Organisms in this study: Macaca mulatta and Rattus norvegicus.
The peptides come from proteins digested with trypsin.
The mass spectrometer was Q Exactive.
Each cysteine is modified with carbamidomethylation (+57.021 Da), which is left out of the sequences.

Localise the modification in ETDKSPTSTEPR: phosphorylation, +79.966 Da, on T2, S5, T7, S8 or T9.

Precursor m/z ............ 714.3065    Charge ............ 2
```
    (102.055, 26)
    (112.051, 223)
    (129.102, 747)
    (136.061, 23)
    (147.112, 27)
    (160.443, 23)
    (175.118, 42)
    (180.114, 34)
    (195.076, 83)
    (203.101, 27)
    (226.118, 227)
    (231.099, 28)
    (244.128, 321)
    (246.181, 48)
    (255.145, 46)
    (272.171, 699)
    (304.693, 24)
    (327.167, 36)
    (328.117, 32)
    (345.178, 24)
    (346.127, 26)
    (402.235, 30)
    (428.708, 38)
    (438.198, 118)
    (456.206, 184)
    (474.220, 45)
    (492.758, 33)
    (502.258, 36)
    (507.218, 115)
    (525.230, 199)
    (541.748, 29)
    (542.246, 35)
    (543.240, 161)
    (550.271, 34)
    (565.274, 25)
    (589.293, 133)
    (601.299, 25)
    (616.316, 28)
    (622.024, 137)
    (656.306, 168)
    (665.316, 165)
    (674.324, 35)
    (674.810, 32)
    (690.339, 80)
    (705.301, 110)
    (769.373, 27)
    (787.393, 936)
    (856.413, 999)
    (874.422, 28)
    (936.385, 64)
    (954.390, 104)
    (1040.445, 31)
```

Modification at S5 explains y6+ at 690.339 and y7+ at 787.393; modification at T7 does not. Ion evidence (b4+ at 474.220, y9++ at 541.748 and y8+ at 954.390) fits S5, not T2. What is seen for y5+ at 589.293, y6+ at 690.339 and y7+ at 787.393 fits S5 and does not fit S8. The modification resides on S5; written in full, ETDKS(ph)PTSTEPR.

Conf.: confident, 99%
Peak identities: a1+ = 102.055, y1+ = 175.118, a2+ = 203.101, b2+ = 231.099, internal DK = 244.128, y2-NH3+ = 255.145, y2+ = 272.171, internal TDK-H2O = 327.167, b3-H2O+ = 328.117, internal TDK = 345.178, b3+ = 346.127, y8-H3PO4++ = 428.708, b4-H2O+ = 456.206, b4+ = 474.220, y9-H3PO4++ = 492.758, y4+ = 502.258, y9++ = 541.748, y9++ isotope = 542.246, b5-H3PO4+ = 543.240, y10-H3PO4++ = 550.271, y5+ = 589.293, precursor-H3PO4++ = 665.316, y6+ = 690.339, precursor-H2O++ = 705.301, y7-H2O+ = 769.373, y7+ = 787.393, y8-H3PO4+ = 856.413, y8-H2O+ = 936.385, y8+ = 954.390